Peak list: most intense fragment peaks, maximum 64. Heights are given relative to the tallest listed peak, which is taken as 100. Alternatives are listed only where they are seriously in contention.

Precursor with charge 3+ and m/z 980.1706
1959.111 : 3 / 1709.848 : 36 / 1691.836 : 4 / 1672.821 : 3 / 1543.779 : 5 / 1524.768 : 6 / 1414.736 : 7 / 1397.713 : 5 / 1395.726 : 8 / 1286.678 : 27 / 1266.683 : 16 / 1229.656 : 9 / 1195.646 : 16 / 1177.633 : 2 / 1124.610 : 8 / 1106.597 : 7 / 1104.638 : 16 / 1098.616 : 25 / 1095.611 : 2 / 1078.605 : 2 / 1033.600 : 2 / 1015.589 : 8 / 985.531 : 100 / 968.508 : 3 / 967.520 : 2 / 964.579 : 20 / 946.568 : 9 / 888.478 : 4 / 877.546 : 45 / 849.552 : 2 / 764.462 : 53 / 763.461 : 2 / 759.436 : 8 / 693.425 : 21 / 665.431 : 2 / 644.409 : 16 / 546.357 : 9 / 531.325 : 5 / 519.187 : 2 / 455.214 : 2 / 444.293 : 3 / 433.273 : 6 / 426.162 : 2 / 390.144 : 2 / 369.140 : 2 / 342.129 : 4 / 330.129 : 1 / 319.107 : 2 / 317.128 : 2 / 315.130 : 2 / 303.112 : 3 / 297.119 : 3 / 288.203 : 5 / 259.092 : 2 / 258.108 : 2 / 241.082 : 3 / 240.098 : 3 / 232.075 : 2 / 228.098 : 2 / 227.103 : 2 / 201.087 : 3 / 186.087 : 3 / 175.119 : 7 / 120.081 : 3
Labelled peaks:
y1	175.119
y2	288.203
y4	444.293
y5	531.325
y6	644.409
y7	759.436
y8	888.478
y9	985.531
y10	1098.616
y11	1229.656
y12	1286.678
y13	1414.736
y14	1543.779
y15	1672.821
b1	433.273
b2	546.357
b3	693.425
b4	764.462
b5	877.546
b6	964.579
b7	1124.610
b8	1195.646
b9	1266.683
b10	1395.726
b11	1524.768
b13	1709.848
y9-H2O	967.520
y9-NH3	968.508
y13-NH3	1397.713
b6-H2O	946.568
b7-H2O	1106.597
b8-H2O	1177.633
b13-H2O	1691.836
a3	665.431
a5	849.552
int. QG	186.087
int. AE	201.087
int. PE	227.103
int. C(cam)A	232.075
int. EQ-H2O	240.098
int. EE-H2O	241.082
int. EQ	258.108
int. EE	259.092
int. EQG-H2O	297.119
int. C(cam)AA	303.112
int. EQG	315.130
int. QGM	317.128
int. SC(cam)A	319.107
int. AEE	330.129
int. PED	342.129
int. SC(cam)AA	390.144
int. LPED	455.214
imm. F	120.081
Peptide: (tmtpro)-QLFALSC(cam)AAEEQGMLPEDLSGVIR
Estimated confidence: 0.99
Other possibilities: none close
Modified residues: a TMTpro tag on the N-terminus and carbamidomethylation on C7
Elemental formula: C121[13C]7H209N31[15N]2O41S2
Precursor error: -0.0 ppm
Matched intensity: 93%
Cleavages seen: 22 of 23
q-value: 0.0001
Protein: Guanine nucleotide-binding protein G(i) subunit alpha-2 (Gnai2, P04897)
Taxon: Rattus norvegicus
Observed mass: 2937.490 Da
Order not shown by the fragments: G21-V22

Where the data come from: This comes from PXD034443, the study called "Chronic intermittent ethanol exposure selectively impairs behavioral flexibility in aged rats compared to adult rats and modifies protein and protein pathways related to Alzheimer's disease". The specimen is from Rattus norvegicus. Recorded for this sample: material: hippocampus; time: aged (70 weeks old at start); tmt mix: ethanol gavage and water gavage rats; fraction: 3. The digest was prepared with trypsin. Data acquired on Q Exactive HF.